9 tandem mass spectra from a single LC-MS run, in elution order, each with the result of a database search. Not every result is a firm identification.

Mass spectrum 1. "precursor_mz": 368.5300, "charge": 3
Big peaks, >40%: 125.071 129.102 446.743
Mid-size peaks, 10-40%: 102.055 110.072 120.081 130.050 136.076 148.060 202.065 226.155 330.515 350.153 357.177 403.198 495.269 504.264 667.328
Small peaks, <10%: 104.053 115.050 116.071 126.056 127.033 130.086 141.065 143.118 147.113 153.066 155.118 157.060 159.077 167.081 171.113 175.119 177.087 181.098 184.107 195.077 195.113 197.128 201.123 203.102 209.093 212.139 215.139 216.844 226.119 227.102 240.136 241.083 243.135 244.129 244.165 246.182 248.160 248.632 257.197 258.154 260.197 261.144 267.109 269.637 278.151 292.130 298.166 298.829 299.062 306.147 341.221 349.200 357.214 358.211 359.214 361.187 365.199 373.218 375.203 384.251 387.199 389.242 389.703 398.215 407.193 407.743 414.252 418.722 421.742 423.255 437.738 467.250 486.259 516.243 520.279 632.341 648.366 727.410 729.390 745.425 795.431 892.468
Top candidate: NPPKYDKIE - 99%
Modified residues: none
Chemical formula: C50H78N12O16
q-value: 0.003
Order taken from the database: none
Labelled peaks:
148.060  y1 +E
261.144  y2 +I
389.242  y3 +K
504.264  y4 +D
667.328  y5 +Y
795.431  y6 +K
398.215  y6 2+
892.468  y7 +P
446.743  y7 2+
298.166  y7 3+
495.269  y8 2+ +P
330.515  y8 3+
130.050  y1-H2O
243.135  y2-H2O
486.259  y4-H2O
389.703  y6-NH3 2+
437.738  y7-H2O 2+
195.077  b2-NH3
292.130  b3-NH3
184.107  a2
357.214  int(DKI)
407.193  int(KYD)
520.279  int(YDKI)
632.341  int(PKYDK)
729.390  int(PPKYDK)
745.425  int(PKYDKI)
102.055  imm(E)
136.076  imm(Y)

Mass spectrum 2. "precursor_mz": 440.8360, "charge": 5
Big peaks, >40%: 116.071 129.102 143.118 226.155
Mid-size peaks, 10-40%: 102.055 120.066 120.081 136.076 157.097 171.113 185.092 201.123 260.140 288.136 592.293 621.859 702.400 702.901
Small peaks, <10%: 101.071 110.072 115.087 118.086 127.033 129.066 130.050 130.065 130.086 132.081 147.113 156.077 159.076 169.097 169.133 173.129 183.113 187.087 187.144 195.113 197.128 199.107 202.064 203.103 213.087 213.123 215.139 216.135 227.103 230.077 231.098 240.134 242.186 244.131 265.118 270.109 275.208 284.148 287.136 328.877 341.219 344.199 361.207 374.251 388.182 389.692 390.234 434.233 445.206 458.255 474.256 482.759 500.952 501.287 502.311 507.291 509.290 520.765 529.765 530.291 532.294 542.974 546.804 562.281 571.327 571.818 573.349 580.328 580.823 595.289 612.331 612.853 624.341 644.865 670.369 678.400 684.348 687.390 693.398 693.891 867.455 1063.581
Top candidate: SKNDETVRQLNDINAQKAR - 90%
Modified residues: none
Chemical formula: C89H154N32O33
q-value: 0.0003
Order taken from the database: S1-K2, N3-D4, V7-Q9, L10-N11, D12-I13, K17-R19
Labelled peaks:
374.251  y3 +KAR
502.311  y4 +Q
573.349  y5 +A
687.390  y6 +N
344.199  y6 2+
458.255  y8 2+ +DI
571.818  y10 2+ +LN
509.290  y13 3+ +VRQ
542.974  y14 3+ +T
216.135  b2 +SK
445.206  b4 +ND
529.765  b9 2+
670.369  y6-NH3
199.107  b2-NH3
520.765  b9-H2O 2+
101.071  imm(Q)
102.055  imm(E)

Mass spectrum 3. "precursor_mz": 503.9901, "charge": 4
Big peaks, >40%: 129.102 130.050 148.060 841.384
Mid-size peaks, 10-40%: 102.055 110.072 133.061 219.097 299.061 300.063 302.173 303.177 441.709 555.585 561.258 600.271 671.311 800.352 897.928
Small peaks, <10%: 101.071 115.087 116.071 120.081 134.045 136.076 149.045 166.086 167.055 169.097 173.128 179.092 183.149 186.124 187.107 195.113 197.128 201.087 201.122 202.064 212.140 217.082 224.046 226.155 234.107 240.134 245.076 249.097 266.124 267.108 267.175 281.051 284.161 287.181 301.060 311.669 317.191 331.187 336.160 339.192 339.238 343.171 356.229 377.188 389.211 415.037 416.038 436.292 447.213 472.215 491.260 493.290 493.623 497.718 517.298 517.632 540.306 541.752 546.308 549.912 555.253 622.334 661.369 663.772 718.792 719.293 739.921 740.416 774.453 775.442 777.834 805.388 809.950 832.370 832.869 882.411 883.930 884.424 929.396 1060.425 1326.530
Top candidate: KVQHEMEEAQERADIAE - 99%
Modified residues: none
Chemical formula: C82H133N25O32S
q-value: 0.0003
Order taken from the database: K1-Q3, E8-A9, Q10-A13
Labelled peaks:
148.060  y1 +E
219.097  y2 +A
447.213  y4 +DI
356.229  b3 +KVQ
493.290  b4 +H
622.334  b5 +E
311.669  b5 2+
377.188  b6 2+ +M
882.411  b7 +E
441.709  b7 2+
541.752  b9 2+ +EA
841.384  b14 2+
561.258  b14 3+
897.928  b15 2+ +I
130.050  y1-H2O
201.087  y2-H2O
497.718  b8-NH3 2+
832.370  b14-H2O 2+
832.869  b14-NH3 2+
343.171  int(RAD)
472.215  int(ERAD)
101.071  imm(Q)
102.055  imm(E)
110.072  imm(H)

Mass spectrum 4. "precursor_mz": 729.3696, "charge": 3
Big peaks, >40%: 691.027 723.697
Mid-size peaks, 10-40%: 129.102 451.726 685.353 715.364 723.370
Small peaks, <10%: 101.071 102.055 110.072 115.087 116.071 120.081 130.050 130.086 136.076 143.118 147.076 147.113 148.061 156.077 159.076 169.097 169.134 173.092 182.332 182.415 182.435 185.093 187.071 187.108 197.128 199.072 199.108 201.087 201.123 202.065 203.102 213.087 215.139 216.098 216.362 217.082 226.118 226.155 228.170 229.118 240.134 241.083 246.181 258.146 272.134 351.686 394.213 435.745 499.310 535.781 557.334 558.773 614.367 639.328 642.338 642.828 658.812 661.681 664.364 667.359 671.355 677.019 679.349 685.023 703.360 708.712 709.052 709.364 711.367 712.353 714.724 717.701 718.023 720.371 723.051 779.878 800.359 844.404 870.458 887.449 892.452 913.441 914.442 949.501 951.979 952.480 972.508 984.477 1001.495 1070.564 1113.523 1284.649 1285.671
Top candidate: SRVRELEAEVDAEQRRGAD - 90%
Modified residues: none
Chemical formula: C87H148N32O34
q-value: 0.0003
Order taken from the database: S1-R4, L6-E7, A8-E9, V10-D11, A12-E13, Q14-D19
Labelled peaks:
351.686  y6 2+
451.726  y8 2+ +AE
558.773  y10 2+ +VD
658.812  y12 2+ +AE
779.878  y14 2+ +LE
844.404  y15 2+ +E
499.310  b4
435.745  b7 2+ +ELE
1070.564  b9 +AE
535.781  b9 2+
1284.649  b11 +VD
642.828  b11 2+
187.071  y2-H2O
913.441  y16-H2O 2+
723.370  p-H2O 3+
723.697  p-NH3 3+
101.071  imm(Q)
102.055  imm(E)

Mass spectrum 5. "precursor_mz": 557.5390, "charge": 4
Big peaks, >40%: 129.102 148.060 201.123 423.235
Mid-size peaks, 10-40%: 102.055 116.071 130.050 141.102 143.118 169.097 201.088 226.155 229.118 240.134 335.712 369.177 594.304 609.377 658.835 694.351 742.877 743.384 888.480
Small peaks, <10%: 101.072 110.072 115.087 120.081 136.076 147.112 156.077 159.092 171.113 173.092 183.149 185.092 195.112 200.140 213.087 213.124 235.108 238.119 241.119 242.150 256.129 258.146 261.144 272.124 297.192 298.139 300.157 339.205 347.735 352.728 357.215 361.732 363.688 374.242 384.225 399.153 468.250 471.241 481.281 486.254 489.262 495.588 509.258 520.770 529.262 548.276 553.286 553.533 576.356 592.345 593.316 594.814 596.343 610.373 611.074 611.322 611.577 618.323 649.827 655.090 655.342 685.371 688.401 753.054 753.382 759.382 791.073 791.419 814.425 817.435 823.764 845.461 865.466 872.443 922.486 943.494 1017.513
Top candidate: KEVKEEPAEAVGDWRKNIE - 99%
Modified residues: none
Chemical formula: C97H155N27O33
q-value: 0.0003
Source protein: Troponin I (B9VJM2)
Order taken from the database: K1-E2, K4-E6, A10-V11, G12-D13, W14-K16
Labelled peaks:
148.060  y1 +E
261.144  y2 +I
845.461  y6
423.235  y6 2+
1017.513  y8 +GD
509.258  y8 2+
594.304  y10 2+ +AV
658.835  y11 2+ +E
694.351  y12 2+ +A
742.877  y13 2+ +P
495.588  y13 3+
258.146  b2 +KE
357.215  b3 +V
743.384  b6 +KEE
520.770  b9 2+ +PAE
618.323  b16 3+
130.050  y1-H2O
486.254  y4-NH3
649.827  y11-H2O 2+
240.134  b2-H2O
241.119  b2-NH3
339.205  b3-H2O
596.343  b5-H2O
363.688  b6-NH3 2+
553.286  p-NH3 4+
272.124  int(AEA)
298.139  int(EPA)
300.157  int(EAV)
369.177  int(PAEA)
102.055  imm(E)
159.092  imm(W)
553.533  p-NH3 4+ M+1

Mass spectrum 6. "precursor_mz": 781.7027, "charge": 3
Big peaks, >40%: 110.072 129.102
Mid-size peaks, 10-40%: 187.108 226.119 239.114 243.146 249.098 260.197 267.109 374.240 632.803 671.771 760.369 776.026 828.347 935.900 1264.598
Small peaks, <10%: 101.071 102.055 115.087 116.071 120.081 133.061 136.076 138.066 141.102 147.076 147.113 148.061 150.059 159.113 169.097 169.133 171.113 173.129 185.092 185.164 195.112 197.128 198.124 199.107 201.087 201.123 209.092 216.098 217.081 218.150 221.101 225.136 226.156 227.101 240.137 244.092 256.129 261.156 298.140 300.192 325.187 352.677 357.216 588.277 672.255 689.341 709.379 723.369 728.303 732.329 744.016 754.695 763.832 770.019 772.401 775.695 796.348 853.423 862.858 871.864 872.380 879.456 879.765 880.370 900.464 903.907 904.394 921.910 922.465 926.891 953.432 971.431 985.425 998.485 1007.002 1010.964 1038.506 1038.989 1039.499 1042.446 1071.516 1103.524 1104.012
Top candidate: HEM(ox)EEAQERADIAESQVNKL - 99%
Modified residues: oxidation on M3
Chemical formula: C95H155N29O38S
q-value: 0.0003
Order taken from the database: M3-D11, K19-L20
Labelled peaks:
260.197  y2 +KL
374.240  y3 +N
1038.989  y18 2+
1103.524  y19 2+ +E
267.109  b2 +HE
671.771  b11 2+
728.303  b12 2+ +I
763.832  b13 2+ +A
828.347  b14 2+ +E
871.864  b15 2+ +S
935.900  b16 2+ +Q
985.425  b17 2+ +V
1042.446  b18 2+ +N
357.216  y3-NH3
1007.002  y18-CH4SO 2+
1071.516  y19-CH4SO 2+
249.098  b2-H2O
862.858  b15-H2O 2+
926.891  b16-H2O 2+
239.114  a2
760.369  p-CH4SO 3+
775.695  p-H2O 3+
776.026  p-NH3 3+
101.071  imm(Q)
102.055  imm(E)
110.072  imm(H)
1039.499  y18 2+ M+1

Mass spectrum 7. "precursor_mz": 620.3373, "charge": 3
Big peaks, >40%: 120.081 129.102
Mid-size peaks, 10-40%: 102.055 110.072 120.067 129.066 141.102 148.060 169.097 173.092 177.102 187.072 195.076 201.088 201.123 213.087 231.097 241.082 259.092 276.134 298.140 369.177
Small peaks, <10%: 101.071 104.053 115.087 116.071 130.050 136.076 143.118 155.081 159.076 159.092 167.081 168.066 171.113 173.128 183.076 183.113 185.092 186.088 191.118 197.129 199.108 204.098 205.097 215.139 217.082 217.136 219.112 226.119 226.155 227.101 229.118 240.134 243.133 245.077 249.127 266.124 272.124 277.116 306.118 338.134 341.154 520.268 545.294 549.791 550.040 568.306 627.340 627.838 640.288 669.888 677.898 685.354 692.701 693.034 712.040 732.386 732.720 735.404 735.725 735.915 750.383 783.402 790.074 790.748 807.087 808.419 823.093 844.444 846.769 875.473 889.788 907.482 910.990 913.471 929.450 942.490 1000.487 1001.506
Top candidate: unknown

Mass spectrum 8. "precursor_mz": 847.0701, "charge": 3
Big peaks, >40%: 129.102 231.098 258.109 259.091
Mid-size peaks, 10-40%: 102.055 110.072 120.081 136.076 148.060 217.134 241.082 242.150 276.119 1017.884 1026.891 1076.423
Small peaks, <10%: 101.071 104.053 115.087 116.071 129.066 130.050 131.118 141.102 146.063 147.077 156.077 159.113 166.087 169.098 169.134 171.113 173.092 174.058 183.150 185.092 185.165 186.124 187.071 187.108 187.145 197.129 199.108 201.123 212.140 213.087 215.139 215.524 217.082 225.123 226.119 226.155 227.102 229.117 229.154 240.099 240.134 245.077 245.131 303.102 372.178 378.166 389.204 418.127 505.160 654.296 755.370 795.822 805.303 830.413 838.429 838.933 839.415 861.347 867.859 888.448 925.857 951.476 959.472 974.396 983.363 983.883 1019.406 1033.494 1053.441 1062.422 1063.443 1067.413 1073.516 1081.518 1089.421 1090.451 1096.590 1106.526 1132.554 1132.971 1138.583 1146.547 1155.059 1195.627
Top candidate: PFGNTHNNFKLNYKVEEEFPD - 90%
Modified residues: none
Chemical formula: C116H163N29O36
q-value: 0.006
Source protein: creatine kinase (C7ASM1)
Order taken from the database: P1-F2, G3-H6, N7-K14, V15-E18, P20-D21
Labelled peaks:
231.098  y2 +PD
378.166  y3 +F
245.131  b2 +PF
654.296  b6
838.429  b14 2+
1081.518  b18 2+
1155.059  b19 2+ +F
213.087  y2-H2O
1146.547  b19-NH3 2+
217.134  a2
102.055  imm(E)
110.072  imm(H)
120.081  imm(F)
136.076  imm(Y)

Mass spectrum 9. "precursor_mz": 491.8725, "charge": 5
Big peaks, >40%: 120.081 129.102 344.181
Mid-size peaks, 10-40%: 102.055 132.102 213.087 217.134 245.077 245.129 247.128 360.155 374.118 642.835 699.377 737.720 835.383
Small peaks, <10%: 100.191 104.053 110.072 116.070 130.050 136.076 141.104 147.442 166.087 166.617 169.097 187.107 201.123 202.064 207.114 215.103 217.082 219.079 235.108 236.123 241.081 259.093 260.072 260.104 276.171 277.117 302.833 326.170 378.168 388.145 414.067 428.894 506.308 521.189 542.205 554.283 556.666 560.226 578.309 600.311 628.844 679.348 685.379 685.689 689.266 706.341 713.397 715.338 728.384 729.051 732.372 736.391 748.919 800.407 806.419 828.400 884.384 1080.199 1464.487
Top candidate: TERGRKVAEQELVDASERVGLL - 90%
Modified residues: none
Chemical formula: C103H179N33O36
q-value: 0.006
Order taken from the database: T1-R5, K6-Q10, A15-R18, V19-G20
Labelled peaks:
132.102  y1 +L
600.311  b5
578.309  b10 2+
642.835  b11 2+ +E
428.894  b11 3+
699.377  b12 2+ +L
748.919  b13 2+ +V
806.419  b14 2+ +D
685.689  b18 3+
737.720  b20 3+ +VG
213.087  b2-H2O
102.055  imm(E)

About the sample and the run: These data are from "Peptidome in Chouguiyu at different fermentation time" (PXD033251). Derived from Siniperca chuatsi. The study profiles the peptidome of Chouguiyu, a traditional fermented mandarin fish, after 0, 4 and 8 days of fermentation, with three samples per time point. It aims to identify ACE inhibitory peptides, their precursor proteins, and the microbes whose proteases may form them. Fish homogenised in 0.01 M HCl, ethanol precipitation of protein, desalting, lyophilisation, Oasis HLB and MCX cleanup; Easy-nLC 1200 C18 90 min gradient, Q Exactive HF-X positive mode, m/z 350-1500, data-dependent top-20 MS/MS. Enzyme field: none; sample not digested. Note that fragmentation was by HCD.